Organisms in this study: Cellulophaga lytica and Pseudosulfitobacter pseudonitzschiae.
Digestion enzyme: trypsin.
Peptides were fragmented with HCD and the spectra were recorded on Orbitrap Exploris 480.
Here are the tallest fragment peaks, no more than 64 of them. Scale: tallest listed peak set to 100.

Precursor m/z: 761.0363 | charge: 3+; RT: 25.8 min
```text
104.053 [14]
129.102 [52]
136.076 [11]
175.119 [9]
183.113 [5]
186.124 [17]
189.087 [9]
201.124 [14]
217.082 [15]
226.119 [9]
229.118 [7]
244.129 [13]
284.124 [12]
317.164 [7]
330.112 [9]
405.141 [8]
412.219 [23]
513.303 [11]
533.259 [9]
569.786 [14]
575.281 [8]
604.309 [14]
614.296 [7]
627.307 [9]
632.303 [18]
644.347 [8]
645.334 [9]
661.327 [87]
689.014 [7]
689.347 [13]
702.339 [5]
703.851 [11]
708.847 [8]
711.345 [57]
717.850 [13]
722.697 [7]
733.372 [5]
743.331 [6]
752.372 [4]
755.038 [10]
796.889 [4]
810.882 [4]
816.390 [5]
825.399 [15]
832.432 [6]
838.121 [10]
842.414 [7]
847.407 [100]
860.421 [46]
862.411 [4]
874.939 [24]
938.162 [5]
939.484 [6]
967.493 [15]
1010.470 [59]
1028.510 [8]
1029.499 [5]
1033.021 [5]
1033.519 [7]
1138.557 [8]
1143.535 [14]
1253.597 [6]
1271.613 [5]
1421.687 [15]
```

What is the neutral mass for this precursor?
Neutral mass: 2280.087 Da; formula: (m/z − 1.00728) × 3.

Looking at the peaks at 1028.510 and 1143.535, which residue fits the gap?
The spacing comes out at 115.025. That corresponds to aspartate (D), residue mass 115.027.

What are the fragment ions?
m/z 847.407: y7
m/z 661.327: y6
m/z 1010.470: y8
m/z 711.345: y12++
m/z 860.421: b8
m/z 874.939: y15++
m/z 412.219: internal PADK
m/z 632.303: b6
m/z 186.124: internal GK
m/z 825.399: y14++
m/z 1421.687: y12
m/z 217.082: b2
m/z 967.493: y17++
m/z 104.053: M immonium
m/z 604.309: y5
m/z 1143.535: b11
m/z 201.124: internal VE-CO
m/z 569.786: y9++
m/z 689.347: y18+++ isotope
m/z 244.129: internal DK
m/z 717.850: b13++
m/z 284.124: internal PAD
m/z 136.076: Y immonium
m/z 755.038: parent-H2O+++
m/z 189.087: a2
m/z 533.259: y4
m/z 645.334: y17+++
m/z 627.307: y10++
m/z 330.112: b3-H2O
m/z 175.119: y1
m/z 405.141: b4
m/z 708.847: b13-H2O++
m/z 1028.510: b10
m/z 1138.557: y9
m/z 575.281: internal PADKY
m/z 317.164: internal MGK
m/z 229.118: internal VE
m/z 722.697: y19+++
m/z 614.296: b6-H2O
m/z 1033.519: y18++ isotope
m/z 689.014: y18+++
m/z 842.414: b8-H2O
m/z 1253.597: y10
m/z 743.331: b7-H2O
m/z 702.339: y12-H2O++
m/z 1033.021: y18++
m/z 1271.613: b12
m/z 816.390: y14-H2O++
m/z 810.882: b14++
m/z 752.372: y13-NH3++

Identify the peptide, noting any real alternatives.
1. DTMGKVEVPADKYWGAQTER, 99%